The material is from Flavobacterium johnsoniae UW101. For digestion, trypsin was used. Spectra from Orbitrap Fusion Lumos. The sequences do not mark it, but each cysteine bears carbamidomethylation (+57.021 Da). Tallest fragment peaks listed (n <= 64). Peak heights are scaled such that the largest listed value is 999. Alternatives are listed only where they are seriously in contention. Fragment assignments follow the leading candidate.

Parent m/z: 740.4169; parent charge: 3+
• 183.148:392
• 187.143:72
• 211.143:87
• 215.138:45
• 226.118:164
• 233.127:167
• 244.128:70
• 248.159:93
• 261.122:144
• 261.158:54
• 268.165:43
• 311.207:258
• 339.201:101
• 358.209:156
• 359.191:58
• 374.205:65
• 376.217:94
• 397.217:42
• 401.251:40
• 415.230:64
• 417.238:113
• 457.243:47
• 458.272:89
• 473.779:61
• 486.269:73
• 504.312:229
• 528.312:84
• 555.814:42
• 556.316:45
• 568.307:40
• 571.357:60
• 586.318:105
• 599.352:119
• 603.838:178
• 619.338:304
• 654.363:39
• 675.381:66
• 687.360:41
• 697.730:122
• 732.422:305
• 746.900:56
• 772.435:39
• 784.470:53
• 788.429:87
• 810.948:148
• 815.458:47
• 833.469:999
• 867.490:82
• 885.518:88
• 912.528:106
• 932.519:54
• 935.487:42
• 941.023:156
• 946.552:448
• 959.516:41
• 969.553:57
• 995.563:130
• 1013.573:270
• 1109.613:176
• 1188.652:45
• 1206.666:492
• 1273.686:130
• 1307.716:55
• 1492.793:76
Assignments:
833.47: y7
1206.67: y10
946.55: y8
183.15: internal PI-CO
732.42: y6
619.34: y5
1013.57: b10
311.21: a4
504.31: y4
603.84: y10^2
1109.61: y9
233.13: internal PY-CO
226.12: b3
358.21: y3-H2O
941.02: y16^2
810.95: y14^2
261.12: internal PY
1273.69: b12
995.56: b10-H2O
697.73: y18^3
599.35: b6
417.24: y7^2
912.53: b9
339.20: b4
376.22: y3
248.16: y2
458.27: a5
211.14: internal PI
867.49: y15^2
1492.79: y13
486.27: b5
187.14: internal IT-CO
244.13: internal DK
374.21: internal PYI
415.23: internal GPIF
473.78: y8^2
571.36: a6
359.19: y3-NH3
746.90: y13^2
1307.72: y11
932.52: y16-NH3^2
261.16: internal IF
784.47: b8
815.46: y7-H2O
1188.65: y10-H2O
215.14: internal IT
556.32: b11^2 13C
268.17: internal GPI
555.81: b11^2
654.36: y11^2
Assignment: AGPIFLKGQTPYITIDKQTK (confidence 0.99)
PTMs: none | Molecular formula: C103H167N25O29 | Calculated mass: 2218.2362 Da | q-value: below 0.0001 | Taxon: Flavobacterium johnsoniae | Observed mass: 2218.229 Da